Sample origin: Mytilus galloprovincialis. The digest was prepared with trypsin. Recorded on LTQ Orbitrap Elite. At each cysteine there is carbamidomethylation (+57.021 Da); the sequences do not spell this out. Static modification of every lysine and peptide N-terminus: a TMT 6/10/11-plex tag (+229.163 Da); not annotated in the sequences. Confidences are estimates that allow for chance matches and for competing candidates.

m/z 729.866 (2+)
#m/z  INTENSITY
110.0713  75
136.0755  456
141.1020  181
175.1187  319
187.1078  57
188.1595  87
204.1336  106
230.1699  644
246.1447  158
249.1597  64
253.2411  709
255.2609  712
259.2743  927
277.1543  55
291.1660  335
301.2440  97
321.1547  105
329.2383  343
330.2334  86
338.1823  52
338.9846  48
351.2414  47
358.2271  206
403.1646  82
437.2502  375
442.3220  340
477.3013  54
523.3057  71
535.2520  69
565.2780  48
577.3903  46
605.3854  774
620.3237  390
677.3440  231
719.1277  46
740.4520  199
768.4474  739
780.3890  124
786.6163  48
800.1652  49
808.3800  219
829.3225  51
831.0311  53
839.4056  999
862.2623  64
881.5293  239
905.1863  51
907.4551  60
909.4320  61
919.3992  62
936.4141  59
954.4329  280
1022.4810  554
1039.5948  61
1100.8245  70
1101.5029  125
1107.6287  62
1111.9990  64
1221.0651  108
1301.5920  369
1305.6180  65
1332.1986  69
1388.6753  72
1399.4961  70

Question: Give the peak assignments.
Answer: 175.1187 = y1 +R, 338.1823 = y2 +Y, 437.2502 = y3 +V, 839.4056 = y7, 954.4329 = y8 +N[Deamidated], 1101.5029 = y9 +F, 358.2271 = b1 +Q, 620.3237 = b3 +FN[Deamidated], 677.3440 = b4 +G, 808.3800 = b5 +M, 907.4551 = b6 +V, 1022.4810 = b7 +D, 321.1547 = y2-NH3, 535.2520 = y4-NH3, 330.2334 = a1, 477.3013 = a2, 780.3890 = a5, 403.1646 = int(N[Deamidated]GMV), 136.0755 = immonium Y, 230.1699 = tag ion

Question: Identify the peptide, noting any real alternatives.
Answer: QFN[Deamidated]GMVDVYR
Reliability: firm, 99%

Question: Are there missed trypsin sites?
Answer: No site was missed.

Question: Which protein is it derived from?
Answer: ADP/ATP translocase (MGAL_10B012675, A0A8B6GV47), residues 153 to 162.